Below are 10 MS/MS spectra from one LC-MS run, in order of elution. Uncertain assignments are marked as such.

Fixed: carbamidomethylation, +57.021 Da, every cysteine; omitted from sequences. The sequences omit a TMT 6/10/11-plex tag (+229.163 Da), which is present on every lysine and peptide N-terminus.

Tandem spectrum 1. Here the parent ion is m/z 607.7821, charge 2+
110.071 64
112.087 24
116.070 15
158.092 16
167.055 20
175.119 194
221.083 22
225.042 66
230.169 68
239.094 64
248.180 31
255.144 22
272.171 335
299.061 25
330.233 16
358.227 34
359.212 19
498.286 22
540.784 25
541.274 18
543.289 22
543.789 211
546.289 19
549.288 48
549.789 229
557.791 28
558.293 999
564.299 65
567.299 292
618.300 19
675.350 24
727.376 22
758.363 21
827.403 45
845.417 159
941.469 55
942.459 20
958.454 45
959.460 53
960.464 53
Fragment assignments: [(175.119, "y1"), (272.171, "y2"), (359.212, "b1"), (675.350, "b5"), (158.092, "y1-NH3"), (255.144, "y2-NH3"), (845.417, "b7-H3PO4"), (942.459, "b8-H3PO4"), (112.087, "imm(R-NH3)"), (230.169, "cleaved tag")]
Rank 1: EATGSST[Phospho]PR
Match probability: 80%
Lower-ranked matches: EATGSS[Phospho]TPR (prob. 15%)
Localization is not certain.

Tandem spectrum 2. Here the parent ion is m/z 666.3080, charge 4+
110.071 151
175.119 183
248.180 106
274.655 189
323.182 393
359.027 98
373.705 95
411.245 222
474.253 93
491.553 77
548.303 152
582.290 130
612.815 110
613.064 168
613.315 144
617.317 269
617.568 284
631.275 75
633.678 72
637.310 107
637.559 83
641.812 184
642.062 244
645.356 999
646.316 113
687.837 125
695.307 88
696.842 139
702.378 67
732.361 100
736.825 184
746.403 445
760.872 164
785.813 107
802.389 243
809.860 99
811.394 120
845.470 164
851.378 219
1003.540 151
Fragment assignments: [(175.119, "y1"), (411.245, "y3"), (548.303, "y4"), (274.655, "y4++"), (645.356, "y5"), (323.182, "y5++"), (746.403, "y6"), (373.705, "y6++"), (845.470, "y7"), (1003.540, "y9"), (631.275, "b9-H3PO4++"), (695.307, "b11-H3PO4++"), (785.813, "b12-H2O++"), (809.860, "b14-H3PO4++"), (641.812, "parent-H3PO4++++"), (110.071, "imm(H)"), (642.062, "parent-H3PO4++++ 13C")]
Rank 1: S[Phospho]HSRQAS[Phospho]TDAGTAGTVTPHHVR
Match probability: 35%
Lower-ranked matches: S[Phospho]HS[Phospho]RQASTDAGTAGTVTPHHVR (prob. 20%); S[Phospho]HSRQAST[Phospho]DAGTAGTVTPHHVR (prob. 15%); SHS[Phospho]RQAS[Phospho]TDAGTAGTVTPHHVR (prob. 10%)
Localization is not certain.

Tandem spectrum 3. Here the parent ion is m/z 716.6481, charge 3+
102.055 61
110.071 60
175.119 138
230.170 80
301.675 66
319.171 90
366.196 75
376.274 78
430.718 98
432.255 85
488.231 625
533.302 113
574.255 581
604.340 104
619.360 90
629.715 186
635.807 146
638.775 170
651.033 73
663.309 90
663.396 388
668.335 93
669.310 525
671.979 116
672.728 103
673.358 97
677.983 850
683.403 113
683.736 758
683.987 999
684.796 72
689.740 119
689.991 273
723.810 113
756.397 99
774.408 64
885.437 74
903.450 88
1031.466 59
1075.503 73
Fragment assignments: [(175.119, "y1"), (319.171, "y3"), (432.255, "y4"), (533.302, "y5"), (604.340, "y6"), (301.675, "b3++"), (366.196, "b4++"), (430.718, "b5++"), (488.231, "b6++"), (574.255, "b8++"), (638.775, "b9++"), (673.358, "y7-H3PO4"), (774.408, "y8-H3PO4"), (903.450, "y9-H3PO4"), (1075.503, "y11-H3PO4"), (723.810, "b11-H3PO4++"), (683.987, "parent-H3PO4+++"), (102.055, "imm(E)"), (230.170, "cleaved tag")]
Rank 1: RSEEEDGDETS[Phospho]ATLGSR
Match probability: 90%
Lower-ranked matches: RSEEEDGDET[Phospho]SATLGSR (prob. 5%)
Localization is not certain.
Mods: phosphorylation on S11; Chemical formula: C78[13C]4H136N24[15N]O40P; Share of listed intensity explained: 46%; Backbone bonds with an ion: 11 of 16

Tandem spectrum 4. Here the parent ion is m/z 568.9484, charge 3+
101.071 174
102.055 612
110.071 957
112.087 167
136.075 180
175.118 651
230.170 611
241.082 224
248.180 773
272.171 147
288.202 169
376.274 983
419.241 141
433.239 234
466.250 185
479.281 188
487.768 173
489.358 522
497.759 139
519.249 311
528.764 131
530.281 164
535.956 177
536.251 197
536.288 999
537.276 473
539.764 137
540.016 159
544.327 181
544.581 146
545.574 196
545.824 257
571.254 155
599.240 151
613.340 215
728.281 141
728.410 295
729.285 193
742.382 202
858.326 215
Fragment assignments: [(175.118, "y1"), (288.202, "y2"), (728.410, "b4"), (433.239, "b5++"), (497.759, "b6++"), (613.340, "y6-H3PO4"), (742.382, "y7-H3PO4"), (536.288, "parent-H3PO4+++"), (101.071, "imm(Q)"), (102.055, "imm(E)"), (110.071, "imm(H)"), (112.087, "imm(R-NH3)"), (230.170, "cleaved tag")]
Rank 1: QIQEHEQGS[Phospho]ALR
Match probability: 90%
Mods: phosphorylation on S9; Chemical formula: C65[13C]4H115N21[15N]O26P; Share of listed intensity explained: 44%; Backbone bonds with an ion: 5 of 11

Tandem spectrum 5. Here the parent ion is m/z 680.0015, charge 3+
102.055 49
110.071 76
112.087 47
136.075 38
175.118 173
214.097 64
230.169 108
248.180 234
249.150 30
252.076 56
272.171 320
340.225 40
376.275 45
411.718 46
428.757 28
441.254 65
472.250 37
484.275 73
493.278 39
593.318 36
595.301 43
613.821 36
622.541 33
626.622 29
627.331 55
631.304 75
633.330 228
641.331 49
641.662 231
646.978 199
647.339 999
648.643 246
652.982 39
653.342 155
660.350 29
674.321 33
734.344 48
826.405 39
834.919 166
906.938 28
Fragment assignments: [(175.118, "y1"), (272.171, "y2"), (428.757, "b5++"), (493.278, "b6++"), (593.318, "b8++"), (249.150, "y4-H3PO4++"), (484.275, "b6-H2O++"), (834.919, "b12-H3PO4++"), (647.339, "parent-H3PO4+++"), (674.321, "parent-NH3+++"), (102.055, "imm(E)"), (112.087, "imm(R-NH3)"), (230.169, "cleaved tag")]
Rank 1: VRELEEAEEERS[Phospho]PR
Match probability: 90%
Mods: phosphorylation on S12; Chemical formula: C78[13C]4H138N24[15N]O33P; Share of listed intensity explained: 48%; Backbone bonds with an ion: 5 of 13

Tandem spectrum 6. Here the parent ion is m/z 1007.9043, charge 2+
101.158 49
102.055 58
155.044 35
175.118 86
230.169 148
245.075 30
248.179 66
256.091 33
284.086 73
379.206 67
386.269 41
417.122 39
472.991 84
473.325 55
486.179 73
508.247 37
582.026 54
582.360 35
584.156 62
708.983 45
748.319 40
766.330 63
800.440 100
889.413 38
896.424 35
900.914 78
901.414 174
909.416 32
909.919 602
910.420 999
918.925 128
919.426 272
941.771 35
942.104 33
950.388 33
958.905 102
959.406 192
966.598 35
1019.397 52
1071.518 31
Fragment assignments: [(175.118, "y1"), (379.206, "y3"), (508.247, "y4"), (766.330, "y6"), (386.269, "b1"), (800.440, "b5"), (748.319, "y6-H2O"), (958.905, "parent-H3PO4++"), (102.055, "imm(E)"), (230.169, "cleaved tag"), (959.406, "parent-H3PO4++ 13C")]
Rank 1: RLGEDS[Phospho]S[Phospho]DEEEGFR
Match probability: 90%
Mods: phosphorylation on S6 and phosphorylation on S7; Chemical formula: C73[13C]4H122N21[15N]O37P2; Share of listed intensity explained: 22%; Backbone bonds with an ion: 6 of 13

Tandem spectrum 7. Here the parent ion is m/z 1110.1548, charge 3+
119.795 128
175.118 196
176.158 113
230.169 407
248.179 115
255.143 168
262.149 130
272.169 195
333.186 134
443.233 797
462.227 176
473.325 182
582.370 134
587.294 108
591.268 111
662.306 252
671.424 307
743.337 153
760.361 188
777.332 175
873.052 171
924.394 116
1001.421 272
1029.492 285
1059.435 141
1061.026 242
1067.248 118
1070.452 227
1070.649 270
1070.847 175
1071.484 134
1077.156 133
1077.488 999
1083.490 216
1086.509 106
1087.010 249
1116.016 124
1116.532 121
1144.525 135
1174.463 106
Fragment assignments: [(175.118, "y1"), (272.169, "y2"), (443.233, "y4"), (743.337, "y8"), (1001.421, "y10"), (1029.492, "y17++"), (1086.509, "y18++"), (760.361, "b5"), (255.143, "y2-NH3"), (1059.435, "b8-H3PO4"), (1077.488, "parent-H3PO4+++"), (230.169, "cleaved tag"), (1087.010, "y18++ 13C")]
Rank 1: SAQEDS[Phospho]DDNNVLKEEDEEAGGDGNPR
Match probability: 90%
Mods: phosphorylation on S6; Chemical formula: C124[13C]8H209N36[15N]2O60P; Share of listed intensity explained: 49%; Backbone bonds with an ion: 8 of 25

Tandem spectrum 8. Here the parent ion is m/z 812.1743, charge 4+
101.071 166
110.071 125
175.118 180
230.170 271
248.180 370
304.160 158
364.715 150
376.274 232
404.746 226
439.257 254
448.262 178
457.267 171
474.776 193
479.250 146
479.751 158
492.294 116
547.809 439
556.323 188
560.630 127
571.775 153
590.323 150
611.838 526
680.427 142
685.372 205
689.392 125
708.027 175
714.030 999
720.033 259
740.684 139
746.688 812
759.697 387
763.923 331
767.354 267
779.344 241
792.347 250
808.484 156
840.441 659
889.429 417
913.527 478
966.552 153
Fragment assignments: [(376.274, "y1"), (913.527, "y6"), (457.267, "y6++"), (889.429, "y13++"), (680.427, "b4"), (808.484, "b5"), (404.746, "b5++"), (448.262, "b6++"), (966.552, "b7"), (547.809, "b8++"), (611.838, "b9++"), (685.372, "b10++"), (840.441, "y13-H3PO4++"), (439.257, "b6-H2O++"), (474.776, "b7-H2O++"), (101.071, "imm(Q)"), (110.071, "imm(H)"), (230.170, "cleaved tag")]
Rank 1: LHSLQSAQQFVPPQTHHS[Phospho]PPQSQK
Match probability: 75%
Lower-ranked matches: LHSLQSAQQFVPPQT[Phospho]HHSPPQSQK (prob. 10%)
Localization is not certain.

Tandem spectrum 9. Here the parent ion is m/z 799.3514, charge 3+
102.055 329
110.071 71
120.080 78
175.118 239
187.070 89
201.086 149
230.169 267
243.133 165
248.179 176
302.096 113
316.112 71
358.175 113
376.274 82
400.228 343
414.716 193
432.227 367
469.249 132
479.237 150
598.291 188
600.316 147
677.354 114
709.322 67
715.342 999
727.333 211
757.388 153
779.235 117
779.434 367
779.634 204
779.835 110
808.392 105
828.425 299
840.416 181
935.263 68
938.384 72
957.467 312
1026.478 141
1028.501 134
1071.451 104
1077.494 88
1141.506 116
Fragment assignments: [(175.118, "y1"), (400.228, "y3"), (938.384, "y7"), (432.227, "b2"), (600.316, "b4"), (715.342, "b5"), (828.425, "b6"), (957.467, "b7"), (1028.501, "b8"), (469.249, "y4-H3PO4"), (598.291, "y5-H3PO4"), (727.333, "y6-H3PO4"), (840.416, "y7-H3PO4"), (1026.478, "y9-H3PO4"), (1141.506, "y10-H3PO4"), (187.070, "internal-AD"), (201.086, "internal-EA"), (243.133, "internal-LE"), (302.096, "internal-EDG"), (316.112, "internal-AED"), (102.055, "imm(E)"), (230.169, "cleaved tag")]
Rank 1: SDPADLEAEDGELEES[Phospho]PQR
Match probability: 99%
Mods: phosphorylation on S16; Chemical formula: C92[13C]4H152N24[15N]O44P; Share of listed intensity explained: 68%; Backbone bonds with an ion: 9 of 18

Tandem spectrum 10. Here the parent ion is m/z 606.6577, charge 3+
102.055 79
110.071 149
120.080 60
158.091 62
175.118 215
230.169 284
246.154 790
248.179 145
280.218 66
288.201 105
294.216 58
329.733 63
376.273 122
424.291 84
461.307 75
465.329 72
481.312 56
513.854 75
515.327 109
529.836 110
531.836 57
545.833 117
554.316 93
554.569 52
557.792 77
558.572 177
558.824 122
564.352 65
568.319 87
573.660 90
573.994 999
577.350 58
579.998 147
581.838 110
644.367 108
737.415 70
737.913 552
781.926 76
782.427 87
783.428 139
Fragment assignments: [(175.118, "y1"), (246.154, "y2"), (294.216, "b1++"), (424.291, "b3++"), (481.312, "b4++"), (545.833, "b5++"), (158.091, "y1-NH3"), (737.913, "b9-H3PO4++"), (573.994, "parent-H3PO4+++"), (102.055, "imm(E)"), (120.080, "imm(F)"), (230.169, "cleaved tag")]
Rank 1: KIFNELS[Phospho]SDAR
Match probability: 55%
Lower-ranked matches: KIFNELSS[Phospho]DAR (prob. 45%)
Localization is not certain.

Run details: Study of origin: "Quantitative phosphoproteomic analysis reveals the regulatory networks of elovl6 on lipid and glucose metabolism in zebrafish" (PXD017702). Species sampled: Danio rerio. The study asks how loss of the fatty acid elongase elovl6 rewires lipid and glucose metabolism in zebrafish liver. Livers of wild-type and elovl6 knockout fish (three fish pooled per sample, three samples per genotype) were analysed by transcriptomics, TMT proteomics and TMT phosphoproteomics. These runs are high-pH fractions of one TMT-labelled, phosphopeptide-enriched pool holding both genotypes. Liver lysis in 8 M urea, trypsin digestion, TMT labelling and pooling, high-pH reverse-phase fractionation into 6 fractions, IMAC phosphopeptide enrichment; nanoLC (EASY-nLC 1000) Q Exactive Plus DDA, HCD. Experimental condition: material: liver; extract: IMAC phosphopeptide enrichment; tmt mix: wild type and elovl6 knockout livers. Enzyme used for proteolysis: trypsin. Precursors were fragmented using HCD; instrument: Q Exactive Plus.